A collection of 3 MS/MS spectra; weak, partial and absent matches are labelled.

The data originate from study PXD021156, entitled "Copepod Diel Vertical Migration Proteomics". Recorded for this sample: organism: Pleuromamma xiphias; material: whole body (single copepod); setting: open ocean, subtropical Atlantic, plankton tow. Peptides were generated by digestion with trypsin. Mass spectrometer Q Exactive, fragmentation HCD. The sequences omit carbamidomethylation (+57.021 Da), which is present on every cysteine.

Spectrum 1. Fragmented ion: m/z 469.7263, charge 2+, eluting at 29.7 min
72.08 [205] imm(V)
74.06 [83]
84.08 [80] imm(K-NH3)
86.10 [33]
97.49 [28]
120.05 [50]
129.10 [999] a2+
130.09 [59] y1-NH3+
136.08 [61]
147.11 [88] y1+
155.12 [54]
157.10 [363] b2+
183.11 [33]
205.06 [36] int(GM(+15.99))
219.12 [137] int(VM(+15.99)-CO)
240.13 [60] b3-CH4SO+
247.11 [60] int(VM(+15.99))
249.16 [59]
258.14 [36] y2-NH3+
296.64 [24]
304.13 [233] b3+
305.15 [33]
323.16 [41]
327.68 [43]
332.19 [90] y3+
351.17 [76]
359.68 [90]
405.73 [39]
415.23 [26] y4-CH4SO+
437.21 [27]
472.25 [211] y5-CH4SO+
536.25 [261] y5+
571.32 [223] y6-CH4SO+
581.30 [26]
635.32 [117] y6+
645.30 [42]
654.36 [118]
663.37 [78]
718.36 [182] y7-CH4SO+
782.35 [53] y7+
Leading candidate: GVM(+15.99)VGM(+15.99)GQK (99%)
PTMs: oxidation on M3 and oxidation on M6

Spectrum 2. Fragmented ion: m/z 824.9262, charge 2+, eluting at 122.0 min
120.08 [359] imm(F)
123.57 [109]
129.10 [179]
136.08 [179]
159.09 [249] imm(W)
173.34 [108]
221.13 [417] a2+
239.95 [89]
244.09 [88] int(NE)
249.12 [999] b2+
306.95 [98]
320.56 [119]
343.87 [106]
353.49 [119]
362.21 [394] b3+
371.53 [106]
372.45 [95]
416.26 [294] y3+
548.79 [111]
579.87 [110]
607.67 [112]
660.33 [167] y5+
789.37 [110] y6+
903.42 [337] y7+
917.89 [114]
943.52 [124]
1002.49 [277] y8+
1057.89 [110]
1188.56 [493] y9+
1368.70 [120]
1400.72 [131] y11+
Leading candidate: TFLVWVNEEDQIR (45%) / TFLVWVNEEDQLR (45%)
The I/L forms fit the peaks equally well.

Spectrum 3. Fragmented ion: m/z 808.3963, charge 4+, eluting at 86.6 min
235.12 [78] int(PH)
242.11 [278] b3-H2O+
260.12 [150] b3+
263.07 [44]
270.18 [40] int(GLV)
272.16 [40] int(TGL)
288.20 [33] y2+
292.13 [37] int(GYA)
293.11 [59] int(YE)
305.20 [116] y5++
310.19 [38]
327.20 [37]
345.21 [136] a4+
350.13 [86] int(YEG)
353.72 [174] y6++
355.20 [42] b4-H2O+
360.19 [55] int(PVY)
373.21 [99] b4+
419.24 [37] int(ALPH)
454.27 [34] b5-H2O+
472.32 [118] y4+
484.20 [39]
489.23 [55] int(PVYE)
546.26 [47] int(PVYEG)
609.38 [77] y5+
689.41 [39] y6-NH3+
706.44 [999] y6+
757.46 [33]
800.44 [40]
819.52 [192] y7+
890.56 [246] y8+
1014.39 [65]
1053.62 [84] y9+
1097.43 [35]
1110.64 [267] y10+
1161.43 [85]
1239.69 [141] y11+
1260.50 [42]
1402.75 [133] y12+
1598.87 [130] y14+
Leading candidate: TTGLVCDSGDGVSHM(+15.99)VPVYEGYALPHAILR (85%)
PTMs: oxidation on M15